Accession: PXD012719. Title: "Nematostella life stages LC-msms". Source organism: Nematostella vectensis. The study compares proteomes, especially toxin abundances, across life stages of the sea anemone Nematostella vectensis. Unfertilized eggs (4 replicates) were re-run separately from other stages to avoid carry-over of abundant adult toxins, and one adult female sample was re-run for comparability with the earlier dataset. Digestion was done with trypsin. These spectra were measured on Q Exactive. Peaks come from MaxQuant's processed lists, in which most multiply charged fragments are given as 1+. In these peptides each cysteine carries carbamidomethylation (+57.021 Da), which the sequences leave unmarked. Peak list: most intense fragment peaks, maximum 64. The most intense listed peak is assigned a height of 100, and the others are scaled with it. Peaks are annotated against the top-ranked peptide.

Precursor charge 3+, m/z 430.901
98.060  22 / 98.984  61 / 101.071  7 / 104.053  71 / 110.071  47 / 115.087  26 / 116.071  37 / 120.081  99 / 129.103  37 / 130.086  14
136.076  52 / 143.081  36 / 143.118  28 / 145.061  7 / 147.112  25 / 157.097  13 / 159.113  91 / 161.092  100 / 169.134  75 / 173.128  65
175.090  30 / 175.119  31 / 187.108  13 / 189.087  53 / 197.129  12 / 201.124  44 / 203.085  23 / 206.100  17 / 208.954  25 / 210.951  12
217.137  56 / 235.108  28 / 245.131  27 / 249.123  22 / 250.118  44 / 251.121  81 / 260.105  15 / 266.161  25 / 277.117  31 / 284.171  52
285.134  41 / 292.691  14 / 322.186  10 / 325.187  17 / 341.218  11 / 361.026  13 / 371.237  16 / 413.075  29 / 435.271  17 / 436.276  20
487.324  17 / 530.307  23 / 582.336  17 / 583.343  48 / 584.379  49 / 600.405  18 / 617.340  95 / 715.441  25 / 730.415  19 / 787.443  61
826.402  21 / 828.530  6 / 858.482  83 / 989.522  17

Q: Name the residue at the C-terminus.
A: Lysine [K].

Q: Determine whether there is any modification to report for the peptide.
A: No modification to report.

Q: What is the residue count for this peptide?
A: Length: 12 residues.

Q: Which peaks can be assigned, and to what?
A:
147.11 y1+ +K
284.17 y2+ +H
530.31 y4+ +VF
617.34 y5+ +S
787.44 y7+ +GL
858.48 y8+ +A
989.52 y9+ +M
189.09 b2+ +TS
129.10 y1-H2O+
130.09 y1-NH3+
266.16 y2-H2O+
161.09 a2+
260.11 int MAG
104.05 imm. M
110.07 imm. H
120.08 imm. F

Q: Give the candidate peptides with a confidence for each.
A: TSLMAGLSVFHK
Certainty: almost certain
Also possible: none

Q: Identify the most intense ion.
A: The m/z 161.092 peak is a2+, meaning the first 2 residues (TS), charge 1+, minus CO.

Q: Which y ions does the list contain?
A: y1, y2, y4, y5, y7, y8 and y9.

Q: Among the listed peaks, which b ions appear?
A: b2.

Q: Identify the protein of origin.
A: DNA primase (NEMVEDRAFT_v1g170128, A7SFT3), residues 384 to 395.